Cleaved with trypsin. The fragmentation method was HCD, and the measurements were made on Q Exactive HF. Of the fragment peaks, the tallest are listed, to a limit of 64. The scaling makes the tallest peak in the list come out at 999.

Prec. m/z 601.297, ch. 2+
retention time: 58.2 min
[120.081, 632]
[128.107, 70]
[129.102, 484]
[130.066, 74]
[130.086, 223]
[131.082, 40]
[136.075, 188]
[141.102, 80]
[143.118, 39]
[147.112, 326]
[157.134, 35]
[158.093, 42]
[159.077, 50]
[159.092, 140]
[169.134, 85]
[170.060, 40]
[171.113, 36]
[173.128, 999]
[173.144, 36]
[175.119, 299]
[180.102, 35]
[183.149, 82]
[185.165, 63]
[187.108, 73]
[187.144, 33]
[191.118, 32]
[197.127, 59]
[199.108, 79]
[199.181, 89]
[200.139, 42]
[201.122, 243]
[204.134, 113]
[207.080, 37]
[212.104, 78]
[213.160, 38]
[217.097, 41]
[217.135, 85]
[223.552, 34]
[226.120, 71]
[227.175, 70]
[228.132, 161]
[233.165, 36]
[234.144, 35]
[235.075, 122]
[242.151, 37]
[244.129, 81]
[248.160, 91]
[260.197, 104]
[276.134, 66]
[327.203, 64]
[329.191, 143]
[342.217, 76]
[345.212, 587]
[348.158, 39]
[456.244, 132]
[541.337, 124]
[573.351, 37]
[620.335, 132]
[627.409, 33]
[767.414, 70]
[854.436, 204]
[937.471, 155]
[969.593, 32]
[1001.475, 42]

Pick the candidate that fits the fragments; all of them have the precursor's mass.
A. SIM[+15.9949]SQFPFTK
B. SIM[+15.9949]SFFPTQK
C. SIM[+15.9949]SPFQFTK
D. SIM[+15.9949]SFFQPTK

SIM[+15.9949]SFFQPTK, labeled D. Matched fragment ions of the b and y series: 7 for A, 7 for B, 7 for C and 9 for D.

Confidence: firm, 99%
Fragment assignments:
173.128,a2
120.081,immonium F
345.212,y3
129.102,y1-H2O
147.112,y1
201.122,b2
130.086,y1-NH3
854.436,y7
937.471,y8-CH4SO
620.335,y5
456.244,y4-NH3
235.075,int(M[+15.9949]S)
248.160,y2
199.108,int(PT)
226.120,int(QP)
767.414,y6
276.134,int(FQ)
327.203,y3-H2O
1001.475,y8
348.158,b3
207.080,int(M[+15.9949]S-CO)
171.113,int(PT-CO)